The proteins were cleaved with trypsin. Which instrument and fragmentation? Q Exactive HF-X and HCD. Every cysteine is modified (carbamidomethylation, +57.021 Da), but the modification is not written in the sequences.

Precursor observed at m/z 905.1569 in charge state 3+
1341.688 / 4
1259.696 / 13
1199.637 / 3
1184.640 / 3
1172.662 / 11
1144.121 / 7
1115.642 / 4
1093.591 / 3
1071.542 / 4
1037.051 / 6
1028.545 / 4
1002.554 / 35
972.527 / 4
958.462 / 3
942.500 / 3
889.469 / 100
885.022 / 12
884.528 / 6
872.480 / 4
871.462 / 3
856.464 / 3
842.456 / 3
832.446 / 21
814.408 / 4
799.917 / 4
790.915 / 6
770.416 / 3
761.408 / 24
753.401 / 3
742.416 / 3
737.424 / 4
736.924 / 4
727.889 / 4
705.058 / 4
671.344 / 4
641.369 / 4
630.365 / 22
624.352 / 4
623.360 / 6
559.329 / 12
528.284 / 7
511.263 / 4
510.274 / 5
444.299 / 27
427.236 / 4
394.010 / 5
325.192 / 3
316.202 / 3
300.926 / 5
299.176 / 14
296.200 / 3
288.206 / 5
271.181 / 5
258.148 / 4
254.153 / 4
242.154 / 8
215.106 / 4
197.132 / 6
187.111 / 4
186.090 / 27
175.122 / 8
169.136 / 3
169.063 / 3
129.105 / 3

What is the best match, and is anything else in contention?
1) ANIQTIEAEKDQLSGLLGAMADGVIR, probability 99%

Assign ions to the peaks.
y1	175.122
y2	288.206
y4	444.299
y5	559.329
y6	630.365
y7	761.408
y8	832.446
y9	889.469
y10	1002.554
y11	1115.642
y12	1172.662
y13	1259.696
y17++	872.480
y19++	972.527
y20++	1037.051
y21++	1093.591
y22++	1144.121
b2	186.090
b3	299.176
b4	427.236
b5	528.284
b6	641.369
b7	770.416
b12	1341.688
b12++	671.344
b13++	727.889
b15++	799.917
b16++	856.464
y9-H2O	871.462
y15-NH3++	742.416
y20-NH3++	1028.545
y23-NH3++	1199.637
b2-NH3	169.063
b5-H2O	510.274
b5-NH3	511.263
b6-H2O	623.360
b15-H2O++	790.915
a3	271.181
internal IQ	242.154
internal EK	258.148